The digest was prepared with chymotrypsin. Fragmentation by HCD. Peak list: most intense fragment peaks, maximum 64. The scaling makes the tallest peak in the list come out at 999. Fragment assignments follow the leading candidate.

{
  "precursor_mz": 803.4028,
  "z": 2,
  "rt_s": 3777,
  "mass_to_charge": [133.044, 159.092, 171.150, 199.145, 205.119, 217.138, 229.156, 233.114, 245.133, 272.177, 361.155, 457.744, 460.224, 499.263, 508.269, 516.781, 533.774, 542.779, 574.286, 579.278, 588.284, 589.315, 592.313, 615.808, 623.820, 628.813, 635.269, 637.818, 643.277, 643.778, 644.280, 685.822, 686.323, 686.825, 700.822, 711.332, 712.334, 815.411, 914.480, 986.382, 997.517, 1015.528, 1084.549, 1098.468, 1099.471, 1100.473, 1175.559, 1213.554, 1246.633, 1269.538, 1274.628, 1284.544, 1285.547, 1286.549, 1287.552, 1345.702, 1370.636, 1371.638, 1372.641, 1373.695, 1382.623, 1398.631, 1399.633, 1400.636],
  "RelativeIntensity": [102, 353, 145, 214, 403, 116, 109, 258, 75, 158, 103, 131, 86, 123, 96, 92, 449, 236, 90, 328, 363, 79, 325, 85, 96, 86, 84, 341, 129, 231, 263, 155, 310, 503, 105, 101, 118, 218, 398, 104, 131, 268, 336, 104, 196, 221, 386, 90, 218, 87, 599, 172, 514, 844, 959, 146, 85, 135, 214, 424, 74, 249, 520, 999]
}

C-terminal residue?
Aspartate, symbol D.

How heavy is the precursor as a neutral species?
1604.791 Da, where the mass equals 2 times (m/z − 1.00728).

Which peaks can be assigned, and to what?
233.114: y2, 245.133: b2, 589.315: b5, 815.411: b7, 914.480: b8, 457.744: b8^2, 1015.528: b9, 508.269: b9^2, 1175.559: b10, 588.284: b10^2, 1274.628: b11, 637.818: b11^2, 1373.695: b12, 997.517: b9-H2O, 499.263: b9-H2O^2, 579.278: b10-H2O^2, 628.813: b11-H2O^2, 217.138: a2, 1246.633: a11, 1345.702: a12, 361.155: int(VTC[Carbamidomethyl]), 460.224: int(VTC[Carbamidomethyl]V), 686.323: int(PEVTC[Carbamidomethyl]V), 133.044: immonium C(cam)

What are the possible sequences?
MISRTPEVTC[Carbamidomethyl]VVVD [85%]; or MIRSTPEVTC[Carbamidomethyl]VVVD [10%]

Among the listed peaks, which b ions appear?
b2, b5, b7, b8, b9, b10, b11 and b12.

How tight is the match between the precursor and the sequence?
That is an error of +0.5 ppm, since the calculated m/z is 803.4024.

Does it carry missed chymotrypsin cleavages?
None present.

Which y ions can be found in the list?
y2.